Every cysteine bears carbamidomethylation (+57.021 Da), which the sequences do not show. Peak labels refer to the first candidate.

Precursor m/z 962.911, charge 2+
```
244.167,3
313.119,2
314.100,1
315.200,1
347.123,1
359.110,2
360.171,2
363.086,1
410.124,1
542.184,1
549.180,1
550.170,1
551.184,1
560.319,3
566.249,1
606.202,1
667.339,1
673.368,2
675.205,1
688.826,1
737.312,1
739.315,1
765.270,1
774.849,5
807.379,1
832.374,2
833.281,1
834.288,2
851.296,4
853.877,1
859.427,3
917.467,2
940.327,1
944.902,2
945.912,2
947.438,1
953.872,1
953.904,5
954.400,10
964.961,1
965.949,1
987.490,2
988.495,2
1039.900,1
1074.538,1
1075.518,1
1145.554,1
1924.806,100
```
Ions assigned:
y2 244.167
y3 315.200
b6 549.180
b7 606.202
y6 673.368
y15^2+ 688.826
y17^2+ 774.849
b10-H2O 833.281
b10 851.296
y8 859.427
parent-H2O^2+ 953.904
parent-NH3^2+ 954.400
y10 987.490
y10 13C 988.495
y11 1074.538
y12 1145.554
parent 1924.806
Sequence: SDSSGDGSSASAGGENPFAPK
Reliability: very strong, 99%
Mods: none
Formula: C77H117N23O35
Intensity explained: 76%
Bonds covered: 10 of 20
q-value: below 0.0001
Stretches of unproven order: S1-S4, G5-D6, A12-G13, G14-E15, N16-F18, P20-K21

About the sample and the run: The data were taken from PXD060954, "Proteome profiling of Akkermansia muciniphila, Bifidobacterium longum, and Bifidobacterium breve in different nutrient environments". Sample species: Akkermansia muciniphila ATCC BAA-835. The sample: strain: ATCC BAA-835; treatment: monoculture; medium: BHI base medium; material: cell pellet; time: 24 h. Digestion protease: trypsin. Which instrument? timsTOF Pro.